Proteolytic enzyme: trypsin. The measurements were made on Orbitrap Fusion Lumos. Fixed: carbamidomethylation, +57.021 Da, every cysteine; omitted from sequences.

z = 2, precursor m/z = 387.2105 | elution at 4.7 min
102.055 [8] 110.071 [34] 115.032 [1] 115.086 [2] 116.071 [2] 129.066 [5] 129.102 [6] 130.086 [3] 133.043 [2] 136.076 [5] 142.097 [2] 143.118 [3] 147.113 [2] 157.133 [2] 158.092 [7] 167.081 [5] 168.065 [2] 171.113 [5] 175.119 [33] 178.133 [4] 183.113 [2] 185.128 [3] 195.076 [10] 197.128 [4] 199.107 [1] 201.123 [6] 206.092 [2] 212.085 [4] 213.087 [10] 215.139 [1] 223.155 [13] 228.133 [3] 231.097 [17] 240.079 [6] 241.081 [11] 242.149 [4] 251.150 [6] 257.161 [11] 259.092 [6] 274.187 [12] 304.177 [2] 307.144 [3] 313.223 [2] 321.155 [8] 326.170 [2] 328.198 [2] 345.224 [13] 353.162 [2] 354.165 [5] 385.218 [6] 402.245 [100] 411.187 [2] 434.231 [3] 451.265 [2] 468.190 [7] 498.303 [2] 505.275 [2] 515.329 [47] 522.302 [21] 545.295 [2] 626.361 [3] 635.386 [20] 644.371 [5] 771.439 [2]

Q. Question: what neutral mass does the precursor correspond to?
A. Neutral mass: 772.406 Da; formula: (m/z − 1.00728) × 2.

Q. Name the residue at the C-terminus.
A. R (arginine).

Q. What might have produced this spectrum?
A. EELGAVR (very strong)

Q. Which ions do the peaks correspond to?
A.
m/z 402.245: y4
m/z 515.329: y5
m/z 175.119: y1
m/z 231.097: a2
m/z 345.224: y3
m/z 274.187: y2
m/z 241.081: b2-H2O
m/z 257.161: y2-NH3
m/z 102.055: a1
m/z 158.092: y1-NH3
m/z 259.092: b2
m/z 385.218: y4-NH3
m/z 354.165: b3-H2O
m/z 644.371: y6
m/z 129.066: internal GA
m/z 171.113: internal LG
m/z 242.149: internal LGA
m/z 228.133: internal GAV
m/z 626.361: y6-H2O
m/z 143.118: internal LG-CO
m/z 498.303: y5-NH3
m/z 328.198: y3-NH3
m/z 411.187: b4-H2O

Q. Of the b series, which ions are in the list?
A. b2.